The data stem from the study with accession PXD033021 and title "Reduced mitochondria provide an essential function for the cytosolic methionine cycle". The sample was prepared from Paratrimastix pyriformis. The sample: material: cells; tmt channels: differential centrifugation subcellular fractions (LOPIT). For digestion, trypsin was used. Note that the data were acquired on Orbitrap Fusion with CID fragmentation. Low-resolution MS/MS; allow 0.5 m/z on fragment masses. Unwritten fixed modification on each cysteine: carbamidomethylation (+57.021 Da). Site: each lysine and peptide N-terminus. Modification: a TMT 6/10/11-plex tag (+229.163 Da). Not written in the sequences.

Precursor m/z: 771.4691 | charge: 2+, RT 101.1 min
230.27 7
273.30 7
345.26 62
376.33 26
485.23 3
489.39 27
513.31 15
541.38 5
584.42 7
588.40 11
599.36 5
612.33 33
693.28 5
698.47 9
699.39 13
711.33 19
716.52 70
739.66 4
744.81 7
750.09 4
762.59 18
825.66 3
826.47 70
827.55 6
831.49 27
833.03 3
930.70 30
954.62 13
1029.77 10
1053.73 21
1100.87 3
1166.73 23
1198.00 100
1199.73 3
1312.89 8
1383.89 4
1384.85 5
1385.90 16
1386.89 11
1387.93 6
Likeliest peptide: DPAVVDQVIK 99%
Calculated monoisotopic mass: 1540.9230 Da
From protein: Heterogeneous nuclear ribonucleoprotein 1 (PAPYR_8913, A0ABQ8UCA9)
Residues: 74-83
Species: Paratrimastix pyriformis
Stretches of unproven order: none
Matched peaks:
230.27 7 none
273.30 7 none
345.26 62 b1
376.33 26 y1
485.23 3 a3
489.39 27 y2
513.31 15 b3
541.38 5 none
584.42 7 a4
588.40 11 y3
599.36 5 y9^2
612.33 33 b4
693.28 5 b5-18
698.47 9 y4-18
699.39 13 y4-17
711.33 19 b5
716.52 70 y4
739.66 4 none
744.81 7 none
750.09 4 none
762.59 18 p-18^2
825.66 3 none
826.47 70 b6
827.55 6 b6 iso1
831.49 27 y5
833.03 3 none
930.70 30 y6
954.62 13 b7
1029.77 10 y7
1053.73 21 b8
1100.87 3 y8
1166.73 23 b9
1198.00 100 y9
1199.73 3 none
1312.89 8 none
1383.89 4 none
1384.85 5 none
1385.90 16 none
1386.89 11 none
1387.93 6 none